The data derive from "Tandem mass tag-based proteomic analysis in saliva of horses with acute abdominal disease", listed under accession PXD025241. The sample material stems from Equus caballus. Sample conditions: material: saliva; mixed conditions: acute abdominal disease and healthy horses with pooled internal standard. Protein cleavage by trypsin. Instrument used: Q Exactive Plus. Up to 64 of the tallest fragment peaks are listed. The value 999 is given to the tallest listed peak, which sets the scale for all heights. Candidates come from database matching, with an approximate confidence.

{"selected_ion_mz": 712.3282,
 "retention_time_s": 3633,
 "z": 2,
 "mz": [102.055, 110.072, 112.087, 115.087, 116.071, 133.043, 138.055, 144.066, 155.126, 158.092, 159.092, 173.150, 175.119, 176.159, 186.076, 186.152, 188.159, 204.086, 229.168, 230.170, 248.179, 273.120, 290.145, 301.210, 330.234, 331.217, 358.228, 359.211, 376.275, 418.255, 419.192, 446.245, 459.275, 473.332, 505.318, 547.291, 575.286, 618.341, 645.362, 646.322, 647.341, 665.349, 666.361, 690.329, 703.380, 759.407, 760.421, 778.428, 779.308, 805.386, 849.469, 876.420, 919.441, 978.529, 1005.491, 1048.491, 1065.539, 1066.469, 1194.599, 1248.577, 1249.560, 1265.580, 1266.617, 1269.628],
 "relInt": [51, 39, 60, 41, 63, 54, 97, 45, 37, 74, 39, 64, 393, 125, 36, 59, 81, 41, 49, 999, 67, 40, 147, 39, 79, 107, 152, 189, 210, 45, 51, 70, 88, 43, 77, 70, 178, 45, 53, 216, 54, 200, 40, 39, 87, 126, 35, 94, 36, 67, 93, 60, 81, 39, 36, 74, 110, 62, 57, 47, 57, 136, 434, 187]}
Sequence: (+229.16)-QTWC(+57.02)AEEDR (high)
Mods: a TMT 6/10/11-plex tag on the N-terminus and carbamidomethylation on C4 | Calculated mass: 1422.6401 Da | Precursor mass error: +1.2 ppm | Cleavages seen: 8 of 8 | From protein: Submaxillary mucin-like protein (F6V6S5) | Residues: 359-367 | Species: Equus caballus | Neutral mass: 1422.642 Da | Stretches of unproven order: none
Ion assignments:
mz,ion
175.119,y1
290.145,y2
419.192,y3
779.308,y6
358.228,b1
459.275,b2
645.362,b3
805.386,b4
876.420,b5
158.092,y1-NH3
273.120,y2-NH3
330.234,a1
102.055,Imm-E
112.087,Imm-R-NH3
133.043,Imm-C(cam)
159.092,Imm-W
230.170,whole tag